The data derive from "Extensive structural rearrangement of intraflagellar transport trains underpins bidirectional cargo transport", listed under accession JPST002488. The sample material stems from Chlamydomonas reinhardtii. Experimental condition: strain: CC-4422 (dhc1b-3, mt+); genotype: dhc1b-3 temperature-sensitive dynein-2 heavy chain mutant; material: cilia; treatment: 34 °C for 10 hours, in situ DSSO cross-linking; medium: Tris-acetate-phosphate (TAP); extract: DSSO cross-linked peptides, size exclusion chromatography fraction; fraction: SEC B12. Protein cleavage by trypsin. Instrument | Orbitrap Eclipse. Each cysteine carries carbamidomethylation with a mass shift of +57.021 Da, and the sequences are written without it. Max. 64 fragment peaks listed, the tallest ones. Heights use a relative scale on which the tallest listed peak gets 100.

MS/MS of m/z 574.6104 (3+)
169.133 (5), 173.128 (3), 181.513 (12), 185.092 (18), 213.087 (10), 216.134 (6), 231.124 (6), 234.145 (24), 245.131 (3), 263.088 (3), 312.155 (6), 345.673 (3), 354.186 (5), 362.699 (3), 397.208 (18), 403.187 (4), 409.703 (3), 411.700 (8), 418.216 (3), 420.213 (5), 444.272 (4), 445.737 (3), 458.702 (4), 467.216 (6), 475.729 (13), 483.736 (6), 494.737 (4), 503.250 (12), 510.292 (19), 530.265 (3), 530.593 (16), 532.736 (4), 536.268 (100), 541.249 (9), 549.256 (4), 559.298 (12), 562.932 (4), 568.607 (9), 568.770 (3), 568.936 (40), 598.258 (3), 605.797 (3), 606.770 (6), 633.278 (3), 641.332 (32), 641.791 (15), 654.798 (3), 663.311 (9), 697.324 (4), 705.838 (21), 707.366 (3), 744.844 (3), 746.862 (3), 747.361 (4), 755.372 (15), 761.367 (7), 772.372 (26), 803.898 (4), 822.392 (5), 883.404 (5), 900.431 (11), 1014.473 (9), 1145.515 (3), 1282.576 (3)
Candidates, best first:
  DPVKHMNQMMLYSK, 99%
Modified residues: none
Formula: C74H120N20O21S3
Calculated monoisotopic mass: 1720.8099 Da
Precursor error: -0.3 ppm
Cleavages seen: 12 of 13
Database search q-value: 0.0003
Species: Chlamydomonas reinhardtii
Residues whose order the peaks leave open: S13-K14
Ion assignments:
  234.145 y2+
  397.208 y3+
  510.292 y4+
  641.332 y5+
  772.372 y6+
  900.431 y7+
  1014.473 y8+
  1145.515 y9+
  1282.576 y10+
  641.791 y10++
  705.838 y11++
  755.372 y12++
  803.898 y13++
  536.268 y13+++
  213.087 b2+
  312.155 b3+
  822.392 b7+
  411.700 b7++
  475.729 b8++
  541.249 b9++
  606.770 b10++
  663.311 b11++
  744.844 b12++
  216.134 y2-H2O+
  883.404 y7-NH3+
  633.278 y10-NH3++
  697.324 y11-NH3++
  746.862 y12-NH3++
  559.298 b5-H2O+
  345.673 b6-H2O++
  403.187 b7-NH3++
  467.216 b8-NH3++
  532.736 b9-NH3++
  598.258 b10-NH3++
  654.798 b11-NH3++
  185.092 a2+
  568.607 p-H2O+++
  568.936 p-NH3+++
  245.131 int. ML
  263.088 int. MM
  707.366 int. PVKHMN
  747.361 y12-NH3++ isotope